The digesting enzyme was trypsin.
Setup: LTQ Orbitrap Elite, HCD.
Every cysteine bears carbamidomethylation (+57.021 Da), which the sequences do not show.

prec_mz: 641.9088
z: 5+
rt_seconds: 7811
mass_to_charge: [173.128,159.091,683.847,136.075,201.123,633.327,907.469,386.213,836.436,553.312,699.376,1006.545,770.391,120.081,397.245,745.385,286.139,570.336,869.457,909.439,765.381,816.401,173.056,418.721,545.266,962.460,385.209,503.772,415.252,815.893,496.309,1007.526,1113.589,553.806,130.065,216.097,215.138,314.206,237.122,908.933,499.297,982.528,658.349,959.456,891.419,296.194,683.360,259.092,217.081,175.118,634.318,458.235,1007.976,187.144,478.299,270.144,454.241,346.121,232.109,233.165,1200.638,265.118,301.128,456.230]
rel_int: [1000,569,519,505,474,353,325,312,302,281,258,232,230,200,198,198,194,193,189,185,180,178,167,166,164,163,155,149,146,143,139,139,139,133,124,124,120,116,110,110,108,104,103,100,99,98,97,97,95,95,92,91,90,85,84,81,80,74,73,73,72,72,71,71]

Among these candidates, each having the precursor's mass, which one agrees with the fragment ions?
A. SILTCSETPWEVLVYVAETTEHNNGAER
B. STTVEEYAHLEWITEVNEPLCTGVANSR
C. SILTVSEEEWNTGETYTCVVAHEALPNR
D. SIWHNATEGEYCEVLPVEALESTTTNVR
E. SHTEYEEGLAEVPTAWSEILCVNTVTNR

SILTVSEEEWNTGETYTCVVAHEALPNR (C). Matches among the b and y ions: 4 for A, 1 for B, 22 for C, 2 for D and 1 for E.

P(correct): 99%
Peak identities: 136.075 is Imm-Y, 159.091 is Imm-W, 173.128 is a2, 175.118 is y1, 187.144 is int LT-CO, 201.123 is b2, 215.138 is int LT, 216.097 is int NT, 217.081 is int SE, 237.122 is int TY-CO, 259.092 is int EE, 265.118 is int TY, 296.194 is b3-H2O, 301.128 is int WN, 314.206 is b3, 346.121 is int SEE, 386.213 is y3, 397.245 is b4-H2O, 415.252 is b4, 418.721 is y7++, 454.241 is y8++, 456.230 is y12+++, 496.309 is b5-H2O, 499.297 is y4, 503.772 is y9++, 553.312 is y10++, 570.336 is y5, 633.327 is y11++, 683.847 is y12++, 699.376 is y6, 765.381 is y13++, 815.893 is y14++, 816.401 is y14++ M+1, 836.436 is y7, 907.469 is y8, 908.933 is y16++, 909.439 is y16++ M+1, 959.456 is y17++, 1006.545 is y9, 1007.976 is y18-NH3++